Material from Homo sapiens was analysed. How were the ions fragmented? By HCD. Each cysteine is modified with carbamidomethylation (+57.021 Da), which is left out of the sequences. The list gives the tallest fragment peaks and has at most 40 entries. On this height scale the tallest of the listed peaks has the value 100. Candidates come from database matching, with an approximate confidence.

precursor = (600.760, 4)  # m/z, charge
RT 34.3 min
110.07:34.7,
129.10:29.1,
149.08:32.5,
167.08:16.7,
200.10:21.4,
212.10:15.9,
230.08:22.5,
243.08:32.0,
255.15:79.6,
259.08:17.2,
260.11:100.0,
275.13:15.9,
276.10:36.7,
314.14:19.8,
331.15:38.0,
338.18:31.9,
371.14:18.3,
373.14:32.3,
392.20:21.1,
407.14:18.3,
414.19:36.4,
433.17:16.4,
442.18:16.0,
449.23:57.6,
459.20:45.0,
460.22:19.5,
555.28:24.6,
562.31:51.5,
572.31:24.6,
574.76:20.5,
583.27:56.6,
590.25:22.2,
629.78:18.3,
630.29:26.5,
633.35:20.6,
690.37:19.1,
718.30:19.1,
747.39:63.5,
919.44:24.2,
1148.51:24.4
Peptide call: MQAQMQM[Oxidation]QMQGGDGDGGALGHHV
Est. probability: 60%
Next best: MQAQMQMQM[Oxidation]QGGDGDGGALGHHV (prob. 25%)
Source protein: Septin-2 (SEPTIN2, Q15019); Protein positions: 339-361; Measured neutral mass: 2399.011 Da
Peaks accounted for, assuming the first: 260.11 [b2] | 255.15 [y2] | 747.39 [y8] | 449.23 [y4] | 562.31 [y5] | 459.20 [b4] | 331.15 [b3] | 276.10 [internal QM[Oxidation]] | 110.07 [imm H] | 243.08 [b2-NH3] | 630.29 [y14-H2O 2+ isotope] | 1148.51 [y13] | 919.44 [y10] | 230.08 [internal GGD] | 590.25 [b5] | 200.10 [internal QA] | 392.20 [y3] | 633.35 [y6] | 574.76 [y13 2+] | 460.22 [y10 2+] | 690.37 [y7] | 718.30 [b6] | 407.14 [internal MQM[Oxidation]] | 629.78 [y14-H2O 2+] | 442.18 [b4-NH3] | 275.13 [internal HH]